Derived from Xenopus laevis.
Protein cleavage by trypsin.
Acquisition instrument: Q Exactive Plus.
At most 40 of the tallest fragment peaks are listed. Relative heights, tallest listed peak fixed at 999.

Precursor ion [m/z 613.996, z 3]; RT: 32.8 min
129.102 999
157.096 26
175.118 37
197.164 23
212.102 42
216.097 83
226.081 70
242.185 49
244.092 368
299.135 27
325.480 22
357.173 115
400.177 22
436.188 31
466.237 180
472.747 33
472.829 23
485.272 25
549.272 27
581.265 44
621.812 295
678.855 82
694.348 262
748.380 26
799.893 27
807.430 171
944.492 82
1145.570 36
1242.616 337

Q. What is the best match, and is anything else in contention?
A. LKNEIPNSHILDQYR [99%]

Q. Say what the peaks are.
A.
244.092  internal NE
1242.616  y_10
621.812  y_10++
694.348  y_5
466.237  y_3
807.430  y_6
357.173  internal NEI
216.097  internal NE-CO
678.855  b_12-H2O++
944.492  y_7
226.081  internal NE-H2O
242.185  b_2
581.265  y_4
212.102  internal PN
175.118  y_1
1145.570  y_9
472.747  y_7++
549.272  internal PNSHI
799.893  y_13++
299.135  internal PNS
485.272  b_4

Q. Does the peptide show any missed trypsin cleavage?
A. 1: after K2.